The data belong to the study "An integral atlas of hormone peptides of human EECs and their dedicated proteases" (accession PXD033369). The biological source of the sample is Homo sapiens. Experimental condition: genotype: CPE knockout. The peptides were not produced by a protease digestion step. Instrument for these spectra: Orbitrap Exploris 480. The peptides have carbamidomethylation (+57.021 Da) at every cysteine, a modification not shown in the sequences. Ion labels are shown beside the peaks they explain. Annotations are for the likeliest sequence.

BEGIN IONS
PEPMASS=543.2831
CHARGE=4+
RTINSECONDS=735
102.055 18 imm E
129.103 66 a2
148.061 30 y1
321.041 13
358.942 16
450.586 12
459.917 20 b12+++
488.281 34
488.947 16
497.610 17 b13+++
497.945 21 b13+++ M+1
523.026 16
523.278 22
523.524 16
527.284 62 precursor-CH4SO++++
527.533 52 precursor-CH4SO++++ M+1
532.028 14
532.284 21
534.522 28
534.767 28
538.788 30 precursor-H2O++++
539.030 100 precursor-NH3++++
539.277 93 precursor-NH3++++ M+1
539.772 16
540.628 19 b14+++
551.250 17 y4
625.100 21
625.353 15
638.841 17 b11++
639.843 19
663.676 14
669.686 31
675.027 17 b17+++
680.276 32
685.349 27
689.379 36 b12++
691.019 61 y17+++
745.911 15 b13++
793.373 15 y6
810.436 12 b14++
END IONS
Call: VGKEKGKYKEETIEKM(ox)QE
Reliability: strong
Mods: oxidation on M16 | Formula: C93H156N24O33S | Mass error: +2.1 ppm | Explained intensity: 64% | Protein match: Large ribosomal subunit protein uL24 (RPL26, P61254) | Precursor neutral mass: 2169.103 Da